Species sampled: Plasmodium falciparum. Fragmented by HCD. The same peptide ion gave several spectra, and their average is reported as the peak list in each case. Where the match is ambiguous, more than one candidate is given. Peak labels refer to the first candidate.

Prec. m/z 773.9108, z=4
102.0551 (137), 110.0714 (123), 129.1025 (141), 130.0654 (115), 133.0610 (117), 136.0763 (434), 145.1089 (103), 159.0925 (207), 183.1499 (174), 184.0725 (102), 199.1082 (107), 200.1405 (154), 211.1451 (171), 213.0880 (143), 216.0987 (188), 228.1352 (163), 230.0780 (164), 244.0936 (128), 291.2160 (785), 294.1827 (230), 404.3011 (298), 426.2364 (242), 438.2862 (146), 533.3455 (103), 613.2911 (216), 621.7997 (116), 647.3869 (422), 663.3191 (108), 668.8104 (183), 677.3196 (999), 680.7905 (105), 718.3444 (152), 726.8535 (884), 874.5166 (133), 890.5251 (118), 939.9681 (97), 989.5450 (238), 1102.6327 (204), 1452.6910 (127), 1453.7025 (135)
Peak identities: y1 291.2160; y2 404.3011; y3 533.3455; y4 647.3869; y6 874.5166; y7 989.5450; y8 1102.6327; b10^2+ 613.2911; b11^2+ 677.3196; b12 1452.6910; b12^2+ 726.8535; b11-NH3^2+ 668.8104; b12-NH3^2+ 718.3444; internal-PL-CO 183.1499; internal-VQ-CO 200.1405; internal-PL 211.1451; internal-NT 216.0987; internal-VQ 228.1352; internal-DN 230.0780; internal-NE 244.0936; internal-PLTN 426.2364; immonium E 102.0551; immonium H 110.0714; cleaved tag 145.1089; b12 isotope 1453.7025
Peptide: (itraq4)-NNSVQGHNTEQVPLTNIIDNINEIK(itraq4)
Estimated probability: 0.90
Alternatives: none close
Mods: an iTRAQ 4-plex tag on the N-terminus and an iTRAQ 4-plex tag on K25
Theoretical neutral mass: 3091.6142 Da
Backbone bonds with an ion: 10 of 24